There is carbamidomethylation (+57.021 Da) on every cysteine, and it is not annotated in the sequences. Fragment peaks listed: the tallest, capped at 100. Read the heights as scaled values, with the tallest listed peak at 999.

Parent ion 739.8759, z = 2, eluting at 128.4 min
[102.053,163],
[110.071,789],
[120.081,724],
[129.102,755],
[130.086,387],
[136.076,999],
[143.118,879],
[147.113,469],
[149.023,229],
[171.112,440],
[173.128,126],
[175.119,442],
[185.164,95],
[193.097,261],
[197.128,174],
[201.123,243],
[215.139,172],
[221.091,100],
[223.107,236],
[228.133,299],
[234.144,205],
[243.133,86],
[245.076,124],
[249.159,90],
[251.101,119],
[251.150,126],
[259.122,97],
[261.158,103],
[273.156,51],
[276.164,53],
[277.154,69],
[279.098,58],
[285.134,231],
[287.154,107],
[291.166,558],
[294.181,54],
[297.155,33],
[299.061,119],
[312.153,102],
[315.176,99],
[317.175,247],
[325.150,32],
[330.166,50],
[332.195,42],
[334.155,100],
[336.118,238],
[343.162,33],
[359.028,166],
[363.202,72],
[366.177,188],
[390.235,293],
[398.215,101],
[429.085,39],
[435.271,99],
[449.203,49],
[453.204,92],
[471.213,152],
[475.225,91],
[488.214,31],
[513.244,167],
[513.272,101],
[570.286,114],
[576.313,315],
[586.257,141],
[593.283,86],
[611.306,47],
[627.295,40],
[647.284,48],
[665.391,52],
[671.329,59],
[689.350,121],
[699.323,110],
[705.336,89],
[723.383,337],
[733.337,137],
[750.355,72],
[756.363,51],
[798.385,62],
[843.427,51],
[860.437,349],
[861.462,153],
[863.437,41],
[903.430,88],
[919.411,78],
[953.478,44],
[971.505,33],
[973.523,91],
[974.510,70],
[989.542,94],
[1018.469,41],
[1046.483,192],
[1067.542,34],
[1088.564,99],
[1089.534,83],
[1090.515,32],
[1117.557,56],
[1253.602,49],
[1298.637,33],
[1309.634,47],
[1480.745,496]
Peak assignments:
136.076  imm(Y)
143.118  a2
110.071  imm(H)
129.102  y1-H2O
120.081  imm(F)
291.166  y3
147.113  y1
171.112  b2
130.086  y1-NH3
860.437  y7
723.383  y6
576.313  y5
228.133  b3
390.235  y4
193.097  int(GY-CO)
336.118  int(GYD)
285.134  int(HF)
234.144  y2
366.177  int(DIH)
513.244  int(DIHF)
471.213  int(HFW)
251.150  int(IH)
251.101  int(YD-CO)
570.286  int(HFWV)
398.215  int(IHF)
221.091  int(GY)
334.155  int(FW)
1088.564  y9
973.523  y8
903.430  b8
279.098  int(YD)
756.363  b7
273.156  y3-H2O
449.203  int(LGYD)
488.214  b5-H2O
Proposed sequence: GLGYDIHFWVGSK, probability 0.99
Modified residues: none | Chemical formula: C71H99N17O18 | Precursor error: +1.2 ppm | Intensity explained: 60% | Protein: Putative gelsolin (A0A3Q0KUI2) | Protein's organism: Schistosoma mansoni | Residues whose order the peaks leave open: G1-L2

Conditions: The sample derives from Schistosoma mansoni. Conditions of this sample: material: male posterior third (back end); time: adult, 45 days after mouse infection; sex: male. Protein cleavage by trypsin.